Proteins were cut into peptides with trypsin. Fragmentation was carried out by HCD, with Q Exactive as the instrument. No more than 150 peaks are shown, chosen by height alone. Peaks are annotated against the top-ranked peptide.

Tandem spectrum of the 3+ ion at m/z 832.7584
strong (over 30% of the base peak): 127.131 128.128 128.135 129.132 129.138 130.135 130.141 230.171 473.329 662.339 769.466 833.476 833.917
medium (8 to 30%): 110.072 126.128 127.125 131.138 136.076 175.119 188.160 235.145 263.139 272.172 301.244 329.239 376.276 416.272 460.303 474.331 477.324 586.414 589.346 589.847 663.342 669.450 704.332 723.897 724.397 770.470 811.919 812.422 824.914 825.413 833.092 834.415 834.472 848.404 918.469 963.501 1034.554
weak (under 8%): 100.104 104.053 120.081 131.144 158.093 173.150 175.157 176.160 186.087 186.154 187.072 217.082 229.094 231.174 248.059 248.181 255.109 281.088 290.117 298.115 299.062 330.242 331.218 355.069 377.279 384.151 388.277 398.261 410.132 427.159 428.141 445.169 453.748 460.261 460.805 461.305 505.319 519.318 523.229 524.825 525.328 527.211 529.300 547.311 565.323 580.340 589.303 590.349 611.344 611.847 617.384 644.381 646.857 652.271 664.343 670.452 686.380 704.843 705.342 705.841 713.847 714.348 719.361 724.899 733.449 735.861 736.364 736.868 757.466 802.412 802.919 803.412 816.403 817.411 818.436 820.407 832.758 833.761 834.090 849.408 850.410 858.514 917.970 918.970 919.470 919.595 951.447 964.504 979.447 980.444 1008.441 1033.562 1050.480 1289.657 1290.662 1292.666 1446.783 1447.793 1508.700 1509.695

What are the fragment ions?
y1+ 376.276
y2+ 505.319
y4+ 919.595
y4++ 460.303
y5++ 524.825
y6++ 589.346
y7++ 646.857
y9+ 1446.783
y9++ 723.897
y13++ 917.970
b1+ 329.239
b2+ 416.272
b3+ 547.311
b4+ 662.339
b5+ 719.361
b6+ 848.404
b7+ 979.447
b8+ 1050.480
y6-H2O++ 580.340
b2-H2O+ 398.261
b3-H2O+ 529.300
a1+ 301.244
a2+ 388.277
a3+ 519.318
a6+ 820.407
a7+ 951.447
parent+++ 832.758
imm(M) 104.053
intact tag 230.171
reporter 126.128
reporter 127.125
reporter 127.131
reporter 128.128
reporter 128.135
reporter 129.132
reporter 129.138
reporter 130.135
reporter 130.141
reporter 131.138
reporter 131.144
intact tag isotope 231.174
b1+ isotope 330.242
y1+ isotope 377.279
y4++ isotope 460.805
y4++ 2nd isotope 461.305
y5++ isotope 525.328
y6++ isotope 589.847
y6++ 2nd isotope 590.349
b4+ isotope 663.342
b4+ 2nd isotope 664.343
y9++ isotope 724.397
y9++ 2nd isotope 724.899
parent+++ isotope 833.092
b6+ isotope 849.408
b6+ 2nd isotope 850.410
b7+ isotope 980.444
y9+ isotope 1447.793

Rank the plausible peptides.
- (tmt)-VSMN(deam)GEMAPGDEEGK(tmt)EK(tmt)	confident, 99%

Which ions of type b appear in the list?
b1, b2, b3, b4, b5, b6, b7 and b8.

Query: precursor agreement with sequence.
The error is +1.7 ppm, given a calculated m/z of 832.7570.

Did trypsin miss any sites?
Missed after K15; count 1.

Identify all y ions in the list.
y1, y2, y4, y5, y6, y7, y9 and y13.